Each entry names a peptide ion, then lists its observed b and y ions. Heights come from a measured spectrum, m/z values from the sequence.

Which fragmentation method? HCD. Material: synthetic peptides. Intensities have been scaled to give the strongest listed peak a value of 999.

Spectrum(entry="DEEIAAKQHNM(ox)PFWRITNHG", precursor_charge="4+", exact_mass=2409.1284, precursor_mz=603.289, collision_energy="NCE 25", mz_array=[213.098, 245.077, 374.119, 487.203, 564.291, 594.627, 618.306, 641.985, 679.679, 694.830, 695.339, 722.694, 733.353, 763.359, 827.389], intensity_array=[35, 527, 437, 43, 56, 54, 330, 999, 596, 48, 84, 723, 67, 102, 50], ion=["y2", "b2", "b3", "b4", "y9^2", "y14^3", "y15^3", "y16^3", "y17^3", "y11^2", "b17^3", "y18^3", "b18^3", "y12^2", "y13^2"])

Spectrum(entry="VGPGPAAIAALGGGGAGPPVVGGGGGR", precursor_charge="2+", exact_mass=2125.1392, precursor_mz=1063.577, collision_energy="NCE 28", mz_array=[175.119, 232.140, 254.150, 289.162, 311.171, 346.183, 403.205, 460.226, 479.261, 550.298, 559.295, 576.299, 663.382, 734.420, 755.416, 805.457, 852.469, 908.495, 909.490, 918.541, 975.562, 980.527, 985.532, 1014.043, 1037.549, 1089.605, 1094.570, 1146.627, 1151.592, 1208.613, 1217.664, 1274.685, 1321.697, 1392.734, 1463.771, 1567.859, 1576.855, 1647.893, 1666.927], intensity_array=[45, 25, 21, 52, 37, 24, 69, 354, 75, 229, 215, 25, 426, 212, 56, 215, 286, 135, 370, 316, 85, 105, 975, 240, 108, 60, 143, 33, 293, 999, 131, 110, 365, 372, 653, 62, 257, 92, 68], ion=["y1", "y2", "b3", "y3", "b4", "y4", "y5", "y6", "b6", "b7", "y7", "y15^2", "b8", "b9", "y9", "b10", "y10", "y23^2", "y11", "b11", "b12", "y12", "y25^2", "y26^2", "y13", "b14", "y14", "b15", "y15", "y16", "b16", "b17", "y17", "y18", "y19", "b20", "y20", "y21", "b21"])

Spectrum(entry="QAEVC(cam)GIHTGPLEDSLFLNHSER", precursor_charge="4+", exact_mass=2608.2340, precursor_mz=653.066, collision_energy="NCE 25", mz_array=[175.119, 200.103, 321.651, 329.146, 378.193, 391.194, 428.214, 451.728, 519.595, 528.253, 551.786, 609.299, 617.971, 642.295, 655.666, 673.820, 674.673, 728.016, 730.362, 740.357, 755.379, 761.039, 778.889, 804.053, 807.400, 827.732, 857.923, 902.448, 926.453, 1011.506], intensity_array=[12, 39, 10, 13, 17, 13, 17, 76, 54, 33, 75, 38, 134, 83, 56, 42, 541, 999, 39, 16, 122, 370, 73, 274, 99, 120, 112, 68, 71, 20], ion=["y1", "b2", "y5^2", "b3", "y6^2", "y3", "b4", "y7^2", "y13^3", "y4", "y9^2", "y10^2", "y16^3", "y5", "y17^3", "y11^2", "y18^3", "y19^3", "y12^2", "b20^3", "y6", "y20^3", "y13^2", "y21^3", "y14^2", "y22^3", "y15^2", "y7", "y16^2", "y18^2"])

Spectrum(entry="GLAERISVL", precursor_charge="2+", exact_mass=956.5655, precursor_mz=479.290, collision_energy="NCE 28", mz_array=[132.102, 171.113, 231.170, 242.150, 318.202, 364.208, 394.237, 413.743, 431.286, 527.294, 587.388, 640.378, 716.430, 727.410, 787.467, 826.478], intensity_array=[332, 235, 134, 37, 6, 33, 14, 12, 5, 62, 70, 70, 217, 330, 999, 496], ion=["y1", "b2", "y2", "b3", "y3", "b7^2", "y7^2", "b8^2", "y4", "b5", "y5", "b6", "y6", "b7", "y7", "b8"])

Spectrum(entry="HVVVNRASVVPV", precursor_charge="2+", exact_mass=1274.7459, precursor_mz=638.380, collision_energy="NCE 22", mz_array=[215.139, 237.135, 314.207, 336.203, 388.730, 413.276, 432.246, 435.271, 481.780, 500.308, 531.314, 549.314, 579.841, 705.415, 727.446, 776.453, 841.489, 863.485, 940.557, 962.553, 1039.626, 1061.621, 1138.694], intensity_array=[999, 358, 106, 61, 3, 3, 11, 22, 108, 4, 961, 5, 67, 5, 5, 8, 20, 7, 45, 68, 207, 437, 26], ion=["y2", "b2", "y3", "b3", "b7^2", "y4", "b8^2", "b4", "b9^2", "y5", "b10^2", "b5", "b11^2", "b6", "y7", "b7", "y8", "b8", "y9", "b9", "y10", "b10", "y11"])

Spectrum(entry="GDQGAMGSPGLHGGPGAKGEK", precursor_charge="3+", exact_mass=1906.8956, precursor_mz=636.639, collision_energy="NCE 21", mz_array=[173.056, 301.114, 358.136, 429.173, 469.246, 560.213, 602.825, 617.235, 646.341, 674.852, 704.267, 740.372, 775.891, 804.402, 868.431], intensity_array=[70, 151, 108, 205, 13, 213, 212, 20, 149, 999, 32, 915, 311, 845, 34], ion=["b2", "b3", "b4", "b5", "y10^2", "b6", "y13^2", "b7", "y14^2", "y15^2", "b8", "y16^2", "y17^2", "y18^2", "y19^2"])

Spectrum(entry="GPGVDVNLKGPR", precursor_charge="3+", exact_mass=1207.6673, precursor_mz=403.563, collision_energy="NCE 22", mz_array=[155.081, 175.119, 212.103, 229.148, 311.171, 329.193, 342.711, 392.245, 449.759, 457.288, 499.293, 527.804, 570.372, 684.415, 783.484, 898.510], intensity_array=[93, 6, 31, 5, 19, 52, 17, 107, 230, 26, 78, 999, 15, 31, 6, 22], ion=["b2", "y1", "b3", "y4^2", "b4", "y3", "y6^2", "y7^2", "y8^2", "y4", "y9^2", "y10^2", "y5", "y6", "y7", "y8"])

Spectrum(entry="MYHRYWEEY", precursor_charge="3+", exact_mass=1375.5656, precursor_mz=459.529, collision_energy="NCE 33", mz_array=[182.081, 294.639, 376.171, 432.170, 469.211, 533.732, 588.271, 598.253, 751.334, 937.414, 1066.456], intensity_array=[999, 35, 40, 59, 123, 193, 130, 32, 97, 126, 91], ion=["y1", "b4^2", "b5^2", "b3", "b6^2", "b7^2", "b4", "b8^2", "b5", "b6", "b7"])

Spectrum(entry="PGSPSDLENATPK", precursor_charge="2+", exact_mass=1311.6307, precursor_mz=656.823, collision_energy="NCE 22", mz_array=[155.081, 242.114, 244.166, 339.166, 345.213, 530.293, 536.269, 541.225, 579.786, 659.336, 772.420, 783.352, 887.447, 968.432, 974.479, 1069.480, 1071.532, 1158.564, 1215.585], intensity_array=[176, 815, 539, 22, 135, 89, 556, 303, 607, 199, 310, 35, 94, 42, 114, 305, 999, 191, 250], ion=["b2", "b3", "y2", "b4", "y3", "y5", "y10^2", "b6", "y11^2", "y6", "y7", "b8", "y8", "b10", "y9", "b11", "y10", "y11", "y12"])

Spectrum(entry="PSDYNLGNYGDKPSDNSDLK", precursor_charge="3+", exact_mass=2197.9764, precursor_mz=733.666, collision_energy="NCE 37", mz_array=[147.113, 185.092, 260.197, 300.119, 375.224, 438.209, 462.256, 463.182, 502.256, 576.299, 577.225, 588.281, 669.812, 690.309, 691.326, 726.834, 755.344, 778.358, 811.886, 861.374, 868.908, 875.411, 950.440, 1003.505, 1051.469, 1118.532, 1175.554, 1196.485, 1338.617, 1452.660, 1509.682, 1622.766], intensity_array=[579, 337, 739, 829, 107, 57, 117, 163, 24, 252, 208, 31, 32, 115, 113, 19, 107, 156, 66, 48, 30, 999, 18, 131, 25, 42, 145, 15, 71, 33, 103, 25], ion=["y1", "b2", "y2", "b3", "y3", "y8^2", "y4", "b4", "y9^2", "y5", "b5", "y11^2", "y12^2", "b6", "y6", "y13^2", "y14^2", "y7", "y15^2", "b8", "y16^2", "y8", "y17^2", "y9", "y19^2", "y10", "y11", "b11", "y12", "y13", "y14", "y15"])

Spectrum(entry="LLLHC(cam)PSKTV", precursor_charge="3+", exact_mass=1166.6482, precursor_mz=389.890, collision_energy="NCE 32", mz_array=[110.071, 118.086, 219.134, 227.175, 266.160, 347.229, 414.705, 434.261, 471.247, 477.318, 527.789, 531.314, 691.344, 828.403], intensity_array=[999, 337, 691, 200, 38, 200, 433, 150, 183, 39, 71, 538, 439, 122], ion=["imm H", "y1", "y2", "b2", "y5^2", "y3", "y7^2", "y4", "y8^2", "b4", "y9^2", "y5", "y6", "y7"])

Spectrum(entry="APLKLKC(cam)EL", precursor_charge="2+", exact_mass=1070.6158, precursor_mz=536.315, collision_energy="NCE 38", mz_array=[132.102, 169.097, 282.181, 395.728, 406.247, 410.276, 421.175, 470.768, 500.797, 523.360, 549.270, 662.354, 790.449, 903.533, 1000.586], intensity_array=[339, 884, 143, 103, 58, 88, 342, 82, 460, 174, 525, 474, 999, 602, 96], ion=["y1", "b2", "b3", "y6^2", "b7^2", "b4", "y3", "b8^2", "y8^2", "b5", "y4", "y5", "y6", "y7", "y8"])

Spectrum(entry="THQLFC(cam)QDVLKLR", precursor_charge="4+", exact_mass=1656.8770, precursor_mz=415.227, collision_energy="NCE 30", mz_array=[175.119, 239.114, 288.203, 314.729, 367.172, 372.242, 394.181, 416.298, 436.272, 480.257, 495.262, 516.287, 529.382, 627.325, 628.450, 646.363, 743.477, 871.536], intensity_array=[421, 613, 387, 51, 999, 73, 46, 432, 63, 761, 39, 769, 503, 45, 332, 47, 597, 232], ion=["y1", "b2", "y2", "y5^2", "b3", "y6^2", "b6^2", "y3", "y7^2", "b4", "b12^3", "y8^2", "y4", "b5", "y5", "y10^2", "y6", "y7"])